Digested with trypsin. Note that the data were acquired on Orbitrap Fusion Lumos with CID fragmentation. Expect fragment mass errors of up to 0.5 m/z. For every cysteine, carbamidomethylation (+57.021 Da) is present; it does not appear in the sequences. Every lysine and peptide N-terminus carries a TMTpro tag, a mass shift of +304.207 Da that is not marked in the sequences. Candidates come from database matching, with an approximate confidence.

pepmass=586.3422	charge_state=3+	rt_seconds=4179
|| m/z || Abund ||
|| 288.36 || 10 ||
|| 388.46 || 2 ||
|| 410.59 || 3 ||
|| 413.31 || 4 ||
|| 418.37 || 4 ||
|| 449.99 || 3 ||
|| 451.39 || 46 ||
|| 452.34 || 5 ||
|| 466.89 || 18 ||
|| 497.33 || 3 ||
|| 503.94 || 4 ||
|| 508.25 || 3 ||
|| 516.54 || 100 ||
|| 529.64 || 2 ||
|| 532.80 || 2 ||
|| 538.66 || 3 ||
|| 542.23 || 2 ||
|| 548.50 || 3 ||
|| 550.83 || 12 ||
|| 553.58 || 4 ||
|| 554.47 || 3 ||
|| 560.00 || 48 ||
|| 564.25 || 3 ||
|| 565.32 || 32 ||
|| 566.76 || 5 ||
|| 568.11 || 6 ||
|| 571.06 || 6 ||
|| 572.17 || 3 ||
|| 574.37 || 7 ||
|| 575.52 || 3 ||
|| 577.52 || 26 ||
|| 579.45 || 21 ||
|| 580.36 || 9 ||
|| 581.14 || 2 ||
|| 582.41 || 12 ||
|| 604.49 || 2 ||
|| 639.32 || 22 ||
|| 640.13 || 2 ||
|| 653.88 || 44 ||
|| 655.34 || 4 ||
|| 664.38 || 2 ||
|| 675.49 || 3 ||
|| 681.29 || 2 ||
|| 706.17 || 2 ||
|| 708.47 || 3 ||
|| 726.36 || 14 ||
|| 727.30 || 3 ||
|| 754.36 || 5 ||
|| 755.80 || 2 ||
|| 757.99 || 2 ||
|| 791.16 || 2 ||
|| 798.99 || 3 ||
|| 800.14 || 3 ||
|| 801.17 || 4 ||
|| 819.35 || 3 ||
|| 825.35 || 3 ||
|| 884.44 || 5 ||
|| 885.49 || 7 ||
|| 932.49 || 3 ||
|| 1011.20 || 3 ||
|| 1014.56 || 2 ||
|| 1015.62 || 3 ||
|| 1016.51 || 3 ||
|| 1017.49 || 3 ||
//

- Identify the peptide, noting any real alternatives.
  QGDTILVSGMK (0.99)

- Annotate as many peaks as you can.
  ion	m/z
y5++	413.31
y1+	451.39
y1+ 13C	452.34
b6++	466.89
b7++	516.54
b8-H2O++	550.83
b8++	560.00
y2-NH3+	565.32
b9-H2O++	579.45
y2+	582.41
y3+	639.32
y3+ 13C	640.13
b10++	653.88
y4+	726.36
y4+ 13C	727.30
b5+	819.35
y5+	825.35
b6+	932.49

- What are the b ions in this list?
  b5, b6, b7, b8 and b10.